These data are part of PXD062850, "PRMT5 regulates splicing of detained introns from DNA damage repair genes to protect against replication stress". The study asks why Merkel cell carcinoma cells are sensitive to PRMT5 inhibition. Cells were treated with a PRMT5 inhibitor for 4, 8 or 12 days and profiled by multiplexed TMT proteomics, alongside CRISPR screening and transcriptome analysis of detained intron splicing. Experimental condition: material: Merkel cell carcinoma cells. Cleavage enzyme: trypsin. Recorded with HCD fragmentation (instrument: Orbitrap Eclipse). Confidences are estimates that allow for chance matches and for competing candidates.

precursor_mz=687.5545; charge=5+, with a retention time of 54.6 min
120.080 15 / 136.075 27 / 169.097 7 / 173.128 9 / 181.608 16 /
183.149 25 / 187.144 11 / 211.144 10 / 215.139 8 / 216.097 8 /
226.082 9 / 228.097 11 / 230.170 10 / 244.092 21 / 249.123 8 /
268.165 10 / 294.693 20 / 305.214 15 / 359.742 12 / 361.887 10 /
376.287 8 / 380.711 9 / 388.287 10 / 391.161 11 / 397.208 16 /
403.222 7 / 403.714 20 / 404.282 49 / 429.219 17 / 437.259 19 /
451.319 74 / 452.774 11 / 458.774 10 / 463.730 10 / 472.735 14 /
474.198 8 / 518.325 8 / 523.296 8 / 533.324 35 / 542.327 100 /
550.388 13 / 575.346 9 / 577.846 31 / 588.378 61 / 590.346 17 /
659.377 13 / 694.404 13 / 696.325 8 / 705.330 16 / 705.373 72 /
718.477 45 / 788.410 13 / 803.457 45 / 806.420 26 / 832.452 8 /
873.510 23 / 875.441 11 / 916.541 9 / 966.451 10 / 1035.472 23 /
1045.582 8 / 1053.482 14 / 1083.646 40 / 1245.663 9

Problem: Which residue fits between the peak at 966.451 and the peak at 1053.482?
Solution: Observed difference: 87.031. Matching residue: serine (S). Residue mass: 87.032.

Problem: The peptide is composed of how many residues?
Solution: It contains 26 residues.

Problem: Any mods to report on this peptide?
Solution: Yes, report a TMTpro tag on the N-terminus, carbamidomethylation on C6 and a TMTpro tag on K26.

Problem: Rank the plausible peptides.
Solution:
1) [+304.2071]-VEGDTC[+57.0215]SLNEFTITGSTYAPIGEVHK[+304.2071] | very high

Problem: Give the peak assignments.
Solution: 451.319 (y1 +K[+304.2071]), 588.378 (y2 +H), 294.693 (y2²⁺), 873.510 (y5 +GEV), 437.259 (y5²⁺), 1083.646 (y7 +PI), 542.327 (y7²⁺), 361.887 (y7³⁺), 577.846 (y8²⁺ +A), 659.377 (y9²⁺ +Y), 832.452 (y13²⁺), 404.282 (b1 +[+304.2071]-V), 533.324 (b2 +E), 590.346 (b3 +G), 705.373 (b4 +D), 806.420 (b5 +T), 966.451 (b6 +C[+57.0215]), 1053.482 (b7 +S), 788.410 (b5-H2O), 1035.472 (b7-H2O), 376.287 (a1), 169.097 (int. AP), 183.149 (int. PI-CO), 187.144 (int. TI-CO), 211.144 (int. PI), 215.139 (int. TI), 216.097 (int. NE-CO), 226.082 (int. NE-H2O), 244.092 (int. NE), 249.123 (int. FT), 268.165 (int. PIG), 391.161 (int. NEF), 397.208 (int. PIGE), 120.080 (imm(F)), 136.075 (imm(Y)), 305.214 (whole tag)

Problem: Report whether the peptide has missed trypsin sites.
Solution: None were missed.

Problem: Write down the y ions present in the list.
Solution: y1, y2, y5, y7, y8, y9 and y13.

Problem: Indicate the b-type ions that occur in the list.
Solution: b1, b2, b3, b4, b5, b6 and b7.